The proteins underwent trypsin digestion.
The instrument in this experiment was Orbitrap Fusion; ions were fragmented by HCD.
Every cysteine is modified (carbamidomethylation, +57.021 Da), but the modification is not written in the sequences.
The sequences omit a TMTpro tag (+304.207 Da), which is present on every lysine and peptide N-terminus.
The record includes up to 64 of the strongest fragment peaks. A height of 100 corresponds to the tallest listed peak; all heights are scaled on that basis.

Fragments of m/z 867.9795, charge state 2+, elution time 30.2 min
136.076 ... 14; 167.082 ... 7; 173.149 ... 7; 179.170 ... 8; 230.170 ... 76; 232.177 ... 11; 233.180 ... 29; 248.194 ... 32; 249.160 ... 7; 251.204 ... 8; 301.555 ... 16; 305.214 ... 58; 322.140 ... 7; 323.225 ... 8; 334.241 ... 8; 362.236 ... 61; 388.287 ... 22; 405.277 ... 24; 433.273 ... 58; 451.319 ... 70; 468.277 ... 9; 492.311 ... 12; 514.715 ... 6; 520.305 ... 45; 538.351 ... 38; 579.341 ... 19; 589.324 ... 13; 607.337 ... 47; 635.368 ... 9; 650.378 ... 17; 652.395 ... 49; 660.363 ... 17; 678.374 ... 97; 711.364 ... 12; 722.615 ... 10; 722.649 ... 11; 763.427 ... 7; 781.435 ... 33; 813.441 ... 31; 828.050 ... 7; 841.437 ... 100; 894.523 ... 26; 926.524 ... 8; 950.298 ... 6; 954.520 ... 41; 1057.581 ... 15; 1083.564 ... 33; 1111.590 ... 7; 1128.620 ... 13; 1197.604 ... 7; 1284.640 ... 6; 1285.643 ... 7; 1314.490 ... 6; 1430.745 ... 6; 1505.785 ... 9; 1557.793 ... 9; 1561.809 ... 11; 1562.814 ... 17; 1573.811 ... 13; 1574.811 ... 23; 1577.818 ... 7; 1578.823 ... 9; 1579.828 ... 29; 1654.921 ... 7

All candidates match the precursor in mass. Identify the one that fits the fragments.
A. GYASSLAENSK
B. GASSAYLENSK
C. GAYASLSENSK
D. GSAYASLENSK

B, peptide GASSAYLENSK. Matched b and y ions stand at 9 for A, 17 for B, 10 for C and 12 for D.

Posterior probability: 99%
Explained peaks: 841.437 is b6, 678.374 is b5, 451.319 is y1, 362.236 is b1, 305.214 is tag ion, 433.273 is b2, 652.395 is y3, 607.337 is b4, 520.305 is b3, 954.520 is b7, 538.351 is y2, 1083.564 is b8, 781.435 is y4, 813.441 is a6, 894.523 is y5, 405.277 is a2, 579.341 is a4, 650.378 is a5, 660.363 is b5-H2O, 1057.581 is y6, 136.076 is immonium Y, 589.324 is b4-H2O, 1128.620 is y7, 492.311 is a3, 635.368 is y3-NH3, 926.524 is a7, 334.241 is a1, 1111.590 is y7-NH3, 1285.643 is b10 iso1, 763.427 is y4-H2O, 1197.604 is b9, 322.140 is internal-SAY, 1284.640 is b10